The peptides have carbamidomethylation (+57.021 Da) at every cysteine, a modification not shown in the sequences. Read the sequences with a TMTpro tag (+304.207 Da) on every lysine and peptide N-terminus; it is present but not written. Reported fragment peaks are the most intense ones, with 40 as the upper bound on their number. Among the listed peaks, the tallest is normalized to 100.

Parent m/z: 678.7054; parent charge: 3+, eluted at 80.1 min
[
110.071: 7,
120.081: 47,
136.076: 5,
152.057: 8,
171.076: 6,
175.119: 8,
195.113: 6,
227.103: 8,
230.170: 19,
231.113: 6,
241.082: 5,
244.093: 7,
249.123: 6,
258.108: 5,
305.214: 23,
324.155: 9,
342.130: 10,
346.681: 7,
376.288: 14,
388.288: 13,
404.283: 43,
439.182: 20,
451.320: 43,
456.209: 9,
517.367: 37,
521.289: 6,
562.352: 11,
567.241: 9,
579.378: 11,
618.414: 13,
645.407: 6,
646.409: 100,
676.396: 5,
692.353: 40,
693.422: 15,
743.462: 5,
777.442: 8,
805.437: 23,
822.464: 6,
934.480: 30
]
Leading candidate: VLEPPEDQENQK - confident, 99%
Formula: C76[13C]14H146N18[15N]4O30
Calculated monoisotopic mass: 2033.0926 Da
Mass error: +0.9 ppm
Matched intensity: 64%
Order not fixed by the main ion series: P5-Q8
Ion assignments:
  195.11 int(PP)
  227.10 int(EP)
  244.09 int(DQ)
  258.11 int(QE)
  305.21 intact tag
  324.16 int(EPP)
  342.13 int(PED)
  376.29 a1
  404.28 b1
  439.18 int(PPED)
  451.32 y1
  517.37 b2
  562.35 y2-NH3
  567.24 int(PPEDQ)
  579.38 y2
  618.41 a3
  646.41 b3
  676.40 y3-NH3
  693.42 y3
  743.46 b4
  805.44 y4-NH3
  822.46 y4

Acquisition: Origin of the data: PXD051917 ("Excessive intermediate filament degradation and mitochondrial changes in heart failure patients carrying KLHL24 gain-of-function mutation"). Organism(s): Homo sapiens. Enzyme: trypsin. Acquisition: HCD on Orbitrap Exploris 480.